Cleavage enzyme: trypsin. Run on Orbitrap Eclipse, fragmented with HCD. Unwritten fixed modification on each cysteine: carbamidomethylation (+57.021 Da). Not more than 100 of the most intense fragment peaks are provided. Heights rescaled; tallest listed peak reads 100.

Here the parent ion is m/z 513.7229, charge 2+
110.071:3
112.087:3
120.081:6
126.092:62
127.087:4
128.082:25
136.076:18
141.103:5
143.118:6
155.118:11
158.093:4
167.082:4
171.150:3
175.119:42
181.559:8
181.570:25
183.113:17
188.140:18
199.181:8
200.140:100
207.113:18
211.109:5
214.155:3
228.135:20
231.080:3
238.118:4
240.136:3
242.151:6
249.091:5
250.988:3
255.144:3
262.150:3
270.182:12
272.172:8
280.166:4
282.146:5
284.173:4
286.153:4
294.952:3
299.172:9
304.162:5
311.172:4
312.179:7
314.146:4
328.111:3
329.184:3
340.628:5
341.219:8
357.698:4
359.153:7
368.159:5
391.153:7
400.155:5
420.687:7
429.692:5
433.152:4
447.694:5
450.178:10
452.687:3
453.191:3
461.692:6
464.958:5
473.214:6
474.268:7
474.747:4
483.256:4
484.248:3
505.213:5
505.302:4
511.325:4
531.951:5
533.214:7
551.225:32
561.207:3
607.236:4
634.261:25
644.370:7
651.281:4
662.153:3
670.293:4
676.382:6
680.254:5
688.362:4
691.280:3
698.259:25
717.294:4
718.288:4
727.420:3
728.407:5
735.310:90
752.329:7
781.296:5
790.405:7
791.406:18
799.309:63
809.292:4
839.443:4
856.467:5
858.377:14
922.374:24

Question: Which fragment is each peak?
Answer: 175.12 (y1), 450.18 (y3), 551.23 (y4), 698.26 (y5), 799.31 (y6), 400.16 (y6++), 228.14 (b2), 329.18 (b3), 158.09 (y1-NH3), 433.15 (y3-NH3), 533.21 (y4-H2O), 634.26 (y5-CH4SO), 680.25 (y5-H2O), 340.63 (y5-H2O++), 735.31 (y6-CH4SO), 781.30 (y6-H2O), 368.16 (y6-CH4SO++), 391.15 (y6-H2O++), 447.69 (y7-H2O++), 211.11 (b2-NH3), 311.17 (b3-H2O), 200.14 (a2), 505.21 (p-NH3++), 112.09 (immonium R-NH3)

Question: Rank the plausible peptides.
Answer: NLTM(+15.99)TCDR, probability 0.99

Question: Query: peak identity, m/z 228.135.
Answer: At m/z 228.135: b2, corresponding to the first 2 residues (NL), charge 1+.

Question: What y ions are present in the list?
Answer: y1, y3, y4, y5 and y6.

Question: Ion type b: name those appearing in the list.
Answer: b2 and b3.

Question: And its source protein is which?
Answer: Minichromosome maintenance protein 5 (MCM5, P29496), residues 273 to 280.